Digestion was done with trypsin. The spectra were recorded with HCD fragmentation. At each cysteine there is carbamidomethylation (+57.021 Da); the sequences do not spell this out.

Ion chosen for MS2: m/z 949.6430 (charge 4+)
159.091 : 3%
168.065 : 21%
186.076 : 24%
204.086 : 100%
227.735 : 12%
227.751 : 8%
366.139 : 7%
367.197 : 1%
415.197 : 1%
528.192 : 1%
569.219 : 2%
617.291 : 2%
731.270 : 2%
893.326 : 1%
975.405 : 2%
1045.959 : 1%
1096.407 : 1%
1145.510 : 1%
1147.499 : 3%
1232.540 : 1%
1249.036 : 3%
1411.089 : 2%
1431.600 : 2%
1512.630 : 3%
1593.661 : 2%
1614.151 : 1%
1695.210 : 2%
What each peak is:
* 367.197 = y3
* 617.291 = y5
* 975.405 = y8
* 1145.510 = y10
* 1232.540 = y11
* 415.197 = b3
* 168.065 = ox HexNAc-2H2O
* 186.076 = ox HexNAc-H2O
* 204.086 = ox HexNAc
* 366.139 = ox HexHexNAc
* 528.192 = ox Hex2HexNAc
* 1045.959 = Y0(2+)
* 1147.499 = Y1(2+)
* 1249.036 = Y2(2+)
* 1411.089 = Y4(2+)
* 159.091 = Imm-W
Sequence: LDWLGN(+1704.63)CSGLNDESYGYK 0.90
Mods: an N-glycan of composition HexNAc6Hex3 on N6 | Mass error: +0.8 ppm | Intensity explained: 83% | Bond coverage: 6 of 17 | Residues the ladder does not order: L1-W3, L4-C7, G9-L10, N11-E13, S14-Y15, G16-K18